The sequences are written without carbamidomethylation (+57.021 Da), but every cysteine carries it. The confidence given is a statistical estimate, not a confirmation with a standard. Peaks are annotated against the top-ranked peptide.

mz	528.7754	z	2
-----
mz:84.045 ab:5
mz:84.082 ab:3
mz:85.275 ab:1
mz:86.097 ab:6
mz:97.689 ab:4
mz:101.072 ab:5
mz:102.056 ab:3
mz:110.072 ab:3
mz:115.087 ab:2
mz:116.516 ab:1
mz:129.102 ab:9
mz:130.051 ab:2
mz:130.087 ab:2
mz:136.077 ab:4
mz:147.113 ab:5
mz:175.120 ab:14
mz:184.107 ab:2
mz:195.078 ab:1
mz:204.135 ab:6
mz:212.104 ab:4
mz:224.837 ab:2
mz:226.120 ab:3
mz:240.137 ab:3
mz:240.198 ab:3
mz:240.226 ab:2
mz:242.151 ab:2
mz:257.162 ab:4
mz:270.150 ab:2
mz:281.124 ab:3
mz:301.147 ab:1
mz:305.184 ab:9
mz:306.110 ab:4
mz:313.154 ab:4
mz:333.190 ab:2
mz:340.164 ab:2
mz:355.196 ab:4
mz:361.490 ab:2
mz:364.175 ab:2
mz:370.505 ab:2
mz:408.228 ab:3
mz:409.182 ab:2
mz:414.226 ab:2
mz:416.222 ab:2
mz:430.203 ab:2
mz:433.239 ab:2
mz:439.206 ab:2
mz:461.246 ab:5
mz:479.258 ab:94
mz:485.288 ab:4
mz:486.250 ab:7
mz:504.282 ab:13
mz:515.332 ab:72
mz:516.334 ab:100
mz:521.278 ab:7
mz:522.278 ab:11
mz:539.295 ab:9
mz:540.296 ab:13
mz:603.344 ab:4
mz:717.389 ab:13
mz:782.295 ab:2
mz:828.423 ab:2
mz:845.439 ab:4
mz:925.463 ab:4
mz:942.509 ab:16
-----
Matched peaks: 147.113 y1 | 204.135 y2 | 305.184 y3 | 433.239 y4 | 504.282 y5 | 603.344 y6 | 717.389 y7 | 845.439 y8 | 942.509 y9 | 212.104 b2 | 340.164 b3 | 129.102 y1-H2O | 130.087 y1-NH3 | 416.222 y4-NH3 | 828.423 y8-NH3 | 414.226 y8-H2O 2+ | 925.463 y9-NH3 | 195.078 b2-NH3 | 184.107 a2 | 84.045 imm(Q-NH3) | 84.082 imm(K-NH3) | 101.072 imm(Q)
Proposed peptide: NPQNVAQTGK
Chance of being right: 0.99
Close rivals: none
PTMs: none | Formula: C43H73N15O16 | Calculated monoisotopic mass: 1055.5360 Da | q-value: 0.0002 | From protein: Uncharacterized protein (HWQ14_12775, A0A7H8UFC2) | Protein positions: 297-306 | Order not fixed by the main ion series: none

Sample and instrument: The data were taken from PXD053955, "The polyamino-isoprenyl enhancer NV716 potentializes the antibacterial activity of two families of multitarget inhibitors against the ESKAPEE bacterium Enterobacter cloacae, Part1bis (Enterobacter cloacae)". Sample from Enterobacter cloacae. The sample: strain: ATCC 23355; material: cell lysate; extract: streptavidin enrichment of click-labelled proteins. The proteins were cleaved with trypsin. Data were collected on Q Exactive Plus. Processing: isotope clusters collapsed and converted to charge 1; other peaks left as measured.